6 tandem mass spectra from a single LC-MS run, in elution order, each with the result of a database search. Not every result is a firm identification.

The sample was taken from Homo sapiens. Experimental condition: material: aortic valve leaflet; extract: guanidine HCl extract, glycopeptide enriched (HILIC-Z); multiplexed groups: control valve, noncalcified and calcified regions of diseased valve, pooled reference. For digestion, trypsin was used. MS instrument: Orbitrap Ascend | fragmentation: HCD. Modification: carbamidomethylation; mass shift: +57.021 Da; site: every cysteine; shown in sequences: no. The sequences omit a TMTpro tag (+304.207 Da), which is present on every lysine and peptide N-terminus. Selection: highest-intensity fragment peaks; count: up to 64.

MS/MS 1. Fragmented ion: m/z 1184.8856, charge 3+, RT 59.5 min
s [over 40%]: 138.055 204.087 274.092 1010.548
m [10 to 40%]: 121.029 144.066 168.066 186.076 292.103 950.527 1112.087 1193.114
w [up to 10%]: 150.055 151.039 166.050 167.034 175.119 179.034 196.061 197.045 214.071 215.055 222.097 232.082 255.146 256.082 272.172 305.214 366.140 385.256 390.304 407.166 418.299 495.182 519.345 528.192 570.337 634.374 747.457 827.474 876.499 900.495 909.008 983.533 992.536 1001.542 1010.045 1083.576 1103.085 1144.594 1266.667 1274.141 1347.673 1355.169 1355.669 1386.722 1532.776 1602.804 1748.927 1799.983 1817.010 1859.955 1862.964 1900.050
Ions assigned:
| m/z | ion |
|---|---|
| 175.119 | y1 +R |
| 272.172 | y2 +P |
| 385.256 | y3 +I |
| 570.337 | y5 +AN |
| 827.474 | y8 +GSL |
| 418.299 | b1 +I |
| 519.345 | b2 +T |
| 634.374 | b3 +D |
| 747.457 | b4 +I |
| 876.499 | b5 +E |
| 255.146 | y2-NH3 |
| 390.304 | a1 |
| 138.055 | HexNAc fragment oxonium |
| 144.066 | HexNAc fragment oxonium |
| 168.066 | HexNAc-2H2O oxonium |
| 186.076 | HexNAc-H2O oxonium |
| 204.087 | HexNAc oxonium |
| 274.092 | NeuAc-H2O oxonium |
| 292.103 | NeuAc oxonium |
| 366.140 | HexHexNAc oxonium |
| 528.192 | Hex2HexNAc oxonium |
| 909.008 | Y0++ |
| 1010.548 | Y1++ |
| 1083.576 | Y1+Fuc++ |
| 1112.087 | Y2++ |
| 1193.114 | Y3++ |
| 1274.141 | Y4++ |
| 1355.169 | Y5++ |
| 1817.010 | Y0 |
| 305.214 | intact tag |
| 1355.669 | Y5++ isotope |
Top candidate: ITDIEN(HexNAc4Hex3Fuc1NeuAc1)GSLANIPR
Probability correct: 90%
Share of listed intensity explained: 79% | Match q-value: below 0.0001 | From protein: Asporin (ASPN, Q9BXN1) | Measured neutral mass: 3551.635 Da

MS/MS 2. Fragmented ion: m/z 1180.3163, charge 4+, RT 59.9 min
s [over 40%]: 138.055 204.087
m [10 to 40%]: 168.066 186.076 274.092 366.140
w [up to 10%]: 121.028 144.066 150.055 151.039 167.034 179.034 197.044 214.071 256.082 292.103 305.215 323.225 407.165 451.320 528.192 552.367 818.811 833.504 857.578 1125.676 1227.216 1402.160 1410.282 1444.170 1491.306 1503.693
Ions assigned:
| m/z | ion |
|---|---|
| 451.320 | y1 +K |
| 552.367 | y2 +T |
| 857.578 | b5 |
| 138.055 | HexNAc fragment oxonium |
| 144.066 | HexNAc fragment oxonium |
| 168.066 | HexNAc-2H2O oxonium |
| 186.076 | HexNAc-H2O oxonium |
| 204.087 | HexNAc oxonium |
| 366.140 | HexHexNAc oxonium |
| 528.192 | Hex2HexNAc oxonium |
| 1125.676 | Y0++ |
| 1227.216 | Y1++ |
| 305.215 | intact tag |
Top candidate: LLQVVYLHSNNITK carrying about 2467 Da of N-glycan of unsettled composition, taking the precursor as the M+1 isotope peak
Probability correct: 90%
Measured neutral mass: 4717.236 Da

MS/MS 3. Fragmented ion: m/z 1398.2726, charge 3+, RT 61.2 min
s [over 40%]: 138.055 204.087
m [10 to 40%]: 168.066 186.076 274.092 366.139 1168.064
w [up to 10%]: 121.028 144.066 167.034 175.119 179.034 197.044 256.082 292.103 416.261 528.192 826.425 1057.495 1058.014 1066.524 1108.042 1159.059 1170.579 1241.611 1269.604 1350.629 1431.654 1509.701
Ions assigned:
| m/z | ion |
|---|---|
| 175.119 | y1 +R |
| 416.261 | y3 +QI |
| 826.425 | b5 |
| 1057.495 | b7 +CA |
| 1170.579 | b8 +L |
| 1241.611 | b9 +A |
| 138.055 | HexNAc fragment oxonium |
| 144.066 | HexNAc fragment oxonium |
| 168.066 | HexNAc-2H2O oxonium |
| 186.076 | HexNAc-H2O oxonium |
| 204.087 | HexNAc oxonium |
| 366.139 | HexHexNAc oxonium |
| 528.192 | Hex2HexNAc oxonium |
| 1066.524 | Y0++ |
| 1168.064 | Y1++ |
| 1269.604 | Y2++ |
| 1350.629 | Y3++ |
| 1431.654 | Y4++ |
Top candidate: GTFTDCALANMTEQIR plus an N-glycan near 2061 Da; its composition is open
Probability correct: 90%
Measured neutral mass: 4191.796 Da

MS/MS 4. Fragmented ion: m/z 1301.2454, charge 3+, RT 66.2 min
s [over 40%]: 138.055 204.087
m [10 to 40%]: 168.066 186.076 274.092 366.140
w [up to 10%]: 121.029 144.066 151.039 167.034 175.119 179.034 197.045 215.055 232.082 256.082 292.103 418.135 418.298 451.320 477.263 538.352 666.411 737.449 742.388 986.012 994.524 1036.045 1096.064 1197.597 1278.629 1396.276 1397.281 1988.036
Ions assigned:
| m/z | ion |
|---|---|
| 175.119 | y1 +R |
| 742.388 | y5 |
| 418.298 | b1 +L |
| 138.055 | HexNAc fragment oxonium |
| 144.066 | HexNAc fragment oxonium |
| 168.066 | HexNAc-2H2O oxonium |
| 186.076 | HexNAc-H2O oxonium |
| 204.087 | HexNAc oxonium |
| 274.092 | NeuAc-H2O oxonium |
| 292.103 | NeuAc oxonium |
| 366.140 | HexHexNAc oxonium |
| 994.524 | Y0++ |
| 1096.064 | Y1++ |
| 1197.597 | Y2++ |
| 1278.629 | Y3++ |
| 1988.036 | Y0 |
Top candidate: LAN(HexNAc4Hex5NeuAc1)LTQGEDQYYLR
Probability correct: 90%
Share of listed intensity explained: 89% | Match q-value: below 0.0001 | From protein: Clusterin (CLU, P10909) | Measured neutral mass: 3900.714 Da

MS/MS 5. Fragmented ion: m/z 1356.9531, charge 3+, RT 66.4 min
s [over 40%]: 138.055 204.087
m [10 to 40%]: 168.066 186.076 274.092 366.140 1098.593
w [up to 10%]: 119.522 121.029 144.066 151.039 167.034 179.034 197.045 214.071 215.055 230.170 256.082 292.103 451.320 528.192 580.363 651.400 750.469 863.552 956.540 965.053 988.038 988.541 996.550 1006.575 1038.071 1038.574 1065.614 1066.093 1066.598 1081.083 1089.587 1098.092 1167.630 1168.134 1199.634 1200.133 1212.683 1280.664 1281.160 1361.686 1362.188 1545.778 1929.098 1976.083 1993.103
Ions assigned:
| m/z | ion |
|---|---|
| 451.320 | y1 +K |
| 580.363 | y2 +E |
| 651.400 | y3 +A |
| 750.469 | y4 +V |
| 863.552 | y5 +L |
| 1065.614 | y7 +SD |
| 1212.683 | y8 +F |
| 138.055 | HexNAc fragment oxonium |
| 144.066 | HexNAc fragment oxonium |
| 168.066 | HexNAc-2H2O oxonium |
| 186.076 | HexNAc-H2O oxonium |
| 204.087 | HexNAc oxonium |
| 274.092 | NeuAc-H2O oxonium |
| 292.103 | NeuAc oxonium |
| 366.140 | HexHexNAc oxonium |
| 528.192 | Hex2HexNAc oxonium |
| 996.550 | Y0++ |
| 1098.092 | Y1++ |
| 1199.634 | Y2++ |
| 1280.664 | Y3++ |
| 1361.686 | Y4++ |
| 1098.593 | Y1++ isotope |
| 1200.133 | Y2++ isotope |
| 1281.160 | Y3++ isotope |
| 1362.188 | Y4++ isotope |
Top candidate: N(HexNAc4Hex6NeuAc1)M(ox)TLFSDLVAEK with an M+1 precursor
Probability correct: 90%
Share of listed intensity explained: 85% | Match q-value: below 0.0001 | From protein: Collagen alpha-2(VI) chain (COL6A2, P12110) | Measured neutral mass: 4067.837 Da (M+1 peak)

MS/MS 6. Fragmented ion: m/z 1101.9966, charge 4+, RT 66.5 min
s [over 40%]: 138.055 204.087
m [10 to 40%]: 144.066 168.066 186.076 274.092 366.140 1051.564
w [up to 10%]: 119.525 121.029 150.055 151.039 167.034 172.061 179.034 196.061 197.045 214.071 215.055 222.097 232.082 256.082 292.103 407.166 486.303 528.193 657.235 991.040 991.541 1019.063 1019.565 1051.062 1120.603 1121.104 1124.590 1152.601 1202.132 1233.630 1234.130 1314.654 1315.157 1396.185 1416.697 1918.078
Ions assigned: none made
Top candidate: unidentified
Measured neutral mass: 4403.957 Da